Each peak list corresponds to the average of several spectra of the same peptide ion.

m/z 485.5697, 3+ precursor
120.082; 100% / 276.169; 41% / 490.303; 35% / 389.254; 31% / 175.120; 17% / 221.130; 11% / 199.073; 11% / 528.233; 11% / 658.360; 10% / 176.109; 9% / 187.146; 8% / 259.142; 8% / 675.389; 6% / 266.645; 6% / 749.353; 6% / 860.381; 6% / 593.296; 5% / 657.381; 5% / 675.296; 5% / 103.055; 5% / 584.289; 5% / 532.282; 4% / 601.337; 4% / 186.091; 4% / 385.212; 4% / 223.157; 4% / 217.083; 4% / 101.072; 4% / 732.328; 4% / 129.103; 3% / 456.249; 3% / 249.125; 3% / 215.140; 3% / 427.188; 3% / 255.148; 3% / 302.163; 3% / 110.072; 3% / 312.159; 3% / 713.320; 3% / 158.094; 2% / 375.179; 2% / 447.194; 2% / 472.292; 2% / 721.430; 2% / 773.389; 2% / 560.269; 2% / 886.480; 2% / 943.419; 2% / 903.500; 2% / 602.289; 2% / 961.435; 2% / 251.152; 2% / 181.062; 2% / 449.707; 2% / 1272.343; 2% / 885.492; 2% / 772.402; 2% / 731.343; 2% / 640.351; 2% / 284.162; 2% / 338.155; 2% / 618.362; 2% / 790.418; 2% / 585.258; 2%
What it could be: {"FTDM[+57.0215]IDGQTITR": "likely", "[+57.0215]-FTDMIDGQTITR": "long shot", "FTD[+57.0215]MIDGQTITR": "long shot"}
These differ only in where the modification sits.
Taxon: Escherichia coli
Fragment ions (best match): 101.072 -> immonium Q, 120.082 -> immonium F, 158.094 -> y1-NH3, 175.120 -> y1, 186.091 -> internal-GQ, 187.146 -> internal-TI-CO, 199.073 -> internal-TD-H2O, 215.140 -> internal-TI, 217.083 -> internal-TD, 221.130 -> a2, 249.125 -> b2, 259.142 -> y2-NH3, 276.169 -> y2, 389.254 -> y3, 472.292 -> y4-H2O, 490.303 -> y4, 601.337 -> y5-NH3, 618.362 -> y5, 658.360 -> y6-NH3, 675.389 -> y6, 772.402 -> y7-H2O, 773.389 -> y7-NH3, 790.418 -> y7, 885.492 -> y8-H2O, 903.500 -> y8

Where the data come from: Material from Escherichia coli was analysed. Fragmentation technique: HCD.